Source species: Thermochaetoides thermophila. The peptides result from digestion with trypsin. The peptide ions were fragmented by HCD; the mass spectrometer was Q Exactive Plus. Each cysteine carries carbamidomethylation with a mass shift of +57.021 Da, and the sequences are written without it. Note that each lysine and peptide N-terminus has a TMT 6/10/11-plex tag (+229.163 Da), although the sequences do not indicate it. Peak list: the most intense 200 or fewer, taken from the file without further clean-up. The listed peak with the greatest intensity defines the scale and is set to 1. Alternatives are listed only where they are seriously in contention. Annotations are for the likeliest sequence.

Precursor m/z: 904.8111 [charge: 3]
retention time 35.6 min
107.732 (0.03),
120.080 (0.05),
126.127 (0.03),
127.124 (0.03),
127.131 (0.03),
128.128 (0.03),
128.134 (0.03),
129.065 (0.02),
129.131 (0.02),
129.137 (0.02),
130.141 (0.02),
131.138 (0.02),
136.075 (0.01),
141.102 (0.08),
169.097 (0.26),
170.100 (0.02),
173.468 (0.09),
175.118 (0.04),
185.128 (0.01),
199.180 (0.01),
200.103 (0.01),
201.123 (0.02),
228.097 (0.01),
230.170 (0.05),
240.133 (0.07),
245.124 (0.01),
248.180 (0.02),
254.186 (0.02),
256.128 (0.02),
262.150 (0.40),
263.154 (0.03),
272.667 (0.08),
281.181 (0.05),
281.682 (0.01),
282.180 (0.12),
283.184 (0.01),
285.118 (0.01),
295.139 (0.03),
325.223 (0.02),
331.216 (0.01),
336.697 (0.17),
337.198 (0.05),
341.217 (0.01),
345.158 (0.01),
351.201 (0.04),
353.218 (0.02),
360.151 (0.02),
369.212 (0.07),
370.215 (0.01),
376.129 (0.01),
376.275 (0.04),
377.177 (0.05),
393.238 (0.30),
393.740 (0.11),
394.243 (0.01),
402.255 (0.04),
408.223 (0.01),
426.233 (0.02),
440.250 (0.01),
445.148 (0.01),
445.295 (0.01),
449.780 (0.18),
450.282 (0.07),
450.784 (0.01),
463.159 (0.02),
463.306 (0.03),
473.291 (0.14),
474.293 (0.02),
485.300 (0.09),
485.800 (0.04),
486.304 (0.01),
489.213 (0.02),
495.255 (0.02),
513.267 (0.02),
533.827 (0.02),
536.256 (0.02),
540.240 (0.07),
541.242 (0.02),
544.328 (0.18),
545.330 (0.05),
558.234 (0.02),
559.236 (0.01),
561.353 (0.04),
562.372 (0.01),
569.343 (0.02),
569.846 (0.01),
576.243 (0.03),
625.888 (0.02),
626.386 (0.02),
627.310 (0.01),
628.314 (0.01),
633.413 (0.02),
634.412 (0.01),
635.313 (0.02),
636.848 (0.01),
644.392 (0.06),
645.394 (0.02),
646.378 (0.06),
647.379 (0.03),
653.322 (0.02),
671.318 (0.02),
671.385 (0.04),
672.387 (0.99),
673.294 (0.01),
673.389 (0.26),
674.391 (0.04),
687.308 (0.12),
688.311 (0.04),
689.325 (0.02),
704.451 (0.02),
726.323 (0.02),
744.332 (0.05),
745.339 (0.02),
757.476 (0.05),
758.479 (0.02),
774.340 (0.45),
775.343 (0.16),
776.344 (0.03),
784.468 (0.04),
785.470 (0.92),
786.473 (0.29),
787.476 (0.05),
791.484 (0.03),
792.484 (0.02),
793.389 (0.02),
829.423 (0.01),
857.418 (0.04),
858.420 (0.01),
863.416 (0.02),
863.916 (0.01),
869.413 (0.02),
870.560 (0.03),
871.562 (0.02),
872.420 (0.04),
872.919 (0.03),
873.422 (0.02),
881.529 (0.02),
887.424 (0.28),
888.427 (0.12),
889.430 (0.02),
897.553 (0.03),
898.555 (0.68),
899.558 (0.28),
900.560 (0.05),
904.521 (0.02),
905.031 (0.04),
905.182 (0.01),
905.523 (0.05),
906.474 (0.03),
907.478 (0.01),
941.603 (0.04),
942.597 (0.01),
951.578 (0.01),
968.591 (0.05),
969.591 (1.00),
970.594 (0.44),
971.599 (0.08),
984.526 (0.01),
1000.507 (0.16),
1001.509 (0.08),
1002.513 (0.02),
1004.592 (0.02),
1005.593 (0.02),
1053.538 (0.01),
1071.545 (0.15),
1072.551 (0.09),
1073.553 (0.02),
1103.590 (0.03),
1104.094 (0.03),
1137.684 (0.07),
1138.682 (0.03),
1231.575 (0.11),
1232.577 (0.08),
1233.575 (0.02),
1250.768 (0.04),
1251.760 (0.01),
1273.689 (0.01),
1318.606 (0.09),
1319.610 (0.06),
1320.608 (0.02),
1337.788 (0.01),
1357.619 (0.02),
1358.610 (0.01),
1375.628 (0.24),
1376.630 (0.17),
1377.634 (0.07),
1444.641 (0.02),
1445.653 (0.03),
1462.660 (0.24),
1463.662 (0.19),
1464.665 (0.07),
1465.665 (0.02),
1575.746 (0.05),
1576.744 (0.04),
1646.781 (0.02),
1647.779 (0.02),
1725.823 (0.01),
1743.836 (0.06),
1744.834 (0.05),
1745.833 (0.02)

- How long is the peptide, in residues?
  24 residues in total.

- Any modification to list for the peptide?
  Nope.

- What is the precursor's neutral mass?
  2711.411 Da. Working: subtract the proton mass 1.00728 from the m/z, then multiply by 3.

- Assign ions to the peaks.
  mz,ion
175.118,y1 +R
262.150,y2 +S
377.177,y3 +D
540.240,y4 +Y
687.308,y5 +F
774.340,y6 +S
887.424,y7 +L
1000.507,y8 +L
1071.545,y9 +A
1231.575,y10 +C
1318.606,y11 +S
1375.628,y12 +G
1462.660,y13 +S
1575.746,y14 +L
1646.781,y15 +A
1743.836,y16 +P
872.420,y16^2+
331.216,b1 +T
402.255,b2 +A
473.291,b3 +A
544.328,b4 +A
672.387,b5 +Q
785.470,b6 +L
898.555,b7 +L
969.591,b8 +A
1137.684,b10 +PA
1250.768,b11 +L
1337.788,b12 +S
245.124,y2-17
360.151,y3-17
869.413,y7-18
1053.538,y9-18
1357.619,y12-18
1444.641,y13-18
1725.823,y16-18
863.416,y16-18^2+
881.529,b7-17
951.578,b8-18
445.295,a3
644.392,a5
757.476,a6
870.560,a7
141.102,internal AP-28
169.097,internal AP
185.128,internal LA
200.103,internal AQ
201.123,internal LS
240.133,internal APA
282.180,internal LAP
345.158,internal CAL
353.218,internal LAPA
369.212,internal PALS
376.129,internal GSCA
426.233,internal PALSG
513.267,internal PALSGS
120.080,imm F
136.075,imm Y
230.170,whole tag
126.127,reporter
127.124,reporter
127.131,reporter
128.128,reporter
128.134,reporter
129.131,reporter
129.137,reporter
130.141,reporter
131.138,reporter
170.100,internal AP iso1
263.154,y2 iso1
283.184,internal LAP iso1
370.215,internal PALS iso1
474.293,b3 iso1
541.242,y4 iso1
545.330,b4 iso1
645.394,a5 iso1
673.389,b5 iso1
674.391,b5 iso2
688.311,y5 iso1
758.479,a6 iso1
775.343,y6 iso1
776.344,y6 iso2
786.473,b6 iso1
787.476,b6 iso2
863.916,y16-18^2+ iso1
871.562,a7 iso1
872.919,y16^2+ iso1
873.422,y16^2+ iso2
888.427,y7 iso1
889.430,y7 iso2
899.558,b7 iso1
900.560,b7 iso2
970.594,b8 iso1
971.599,b8 iso2
1001.509,y8 iso1
1002.513,y8 iso2
1072.551,y9 iso1
1073.553,y9 iso2
1138.682,b10 iso1
1232.577,y10 iso1
1233.575,y10 iso2
1251.760,b11 iso1
1319.610,y11 iso1
1320.608,y11 iso2
1376.630,y12 iso1
1377.634,y12 iso2
1445.653,y13-18 iso1
1463.662,y13 iso1
1464.665,y13 iso2
1465.665,y13 iso3
1576.744,y14 iso1
1647.779,y15 iso1
1744.834,y16 iso1
1745.833,y16 iso2

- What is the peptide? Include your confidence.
  TAAAQLLAPALSGSCALLSFYDSR [99%]